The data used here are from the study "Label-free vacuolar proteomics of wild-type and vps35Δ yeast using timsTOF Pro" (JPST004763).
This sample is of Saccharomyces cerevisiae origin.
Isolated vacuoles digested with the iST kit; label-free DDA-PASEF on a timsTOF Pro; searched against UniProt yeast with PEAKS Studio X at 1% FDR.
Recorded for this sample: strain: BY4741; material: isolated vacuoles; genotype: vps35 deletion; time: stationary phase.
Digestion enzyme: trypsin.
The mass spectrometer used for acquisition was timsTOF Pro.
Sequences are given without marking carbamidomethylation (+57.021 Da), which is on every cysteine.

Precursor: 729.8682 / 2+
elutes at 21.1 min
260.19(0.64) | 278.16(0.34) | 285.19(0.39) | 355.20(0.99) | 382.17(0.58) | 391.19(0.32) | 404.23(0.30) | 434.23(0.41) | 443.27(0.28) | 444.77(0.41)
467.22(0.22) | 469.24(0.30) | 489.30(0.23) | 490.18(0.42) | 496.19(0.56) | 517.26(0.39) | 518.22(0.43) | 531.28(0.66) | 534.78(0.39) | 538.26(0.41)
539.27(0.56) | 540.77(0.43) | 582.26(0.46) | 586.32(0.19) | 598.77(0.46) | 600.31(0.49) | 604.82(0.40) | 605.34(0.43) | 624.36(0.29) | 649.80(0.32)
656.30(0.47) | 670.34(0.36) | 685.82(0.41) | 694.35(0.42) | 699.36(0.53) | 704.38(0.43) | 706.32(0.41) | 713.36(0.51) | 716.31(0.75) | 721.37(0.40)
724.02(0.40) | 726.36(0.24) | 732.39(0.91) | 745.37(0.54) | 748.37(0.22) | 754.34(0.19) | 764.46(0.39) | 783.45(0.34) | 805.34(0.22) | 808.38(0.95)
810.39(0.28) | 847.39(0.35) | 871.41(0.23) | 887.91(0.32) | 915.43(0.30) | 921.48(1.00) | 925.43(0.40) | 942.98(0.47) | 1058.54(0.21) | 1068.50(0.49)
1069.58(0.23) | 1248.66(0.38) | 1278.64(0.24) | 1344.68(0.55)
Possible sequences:
1) YLNFLNLM(ox)SAEK, 0.90
Formula: C66H103N15O20S; Backbone bonds with an ion: 5 of 11; Protein: Vacuolar fusion protein CCZ1 (CCZ1, P38273); Organism: Saccharomyces cerevisiae; Observed mass: 1457.722 Da; Order not shown by the fragments: Y1-N3, L7-M8, S9-K12
Peak annotations: y8 921.48; y7 808.38; y6 694.35; y4 434.23; b4 538.26; precursor-17^2+ 721.37; y5-64 517.26; y9^2+ 534.78; b3 391.19; y11-17 1278.64; b6-17 748.37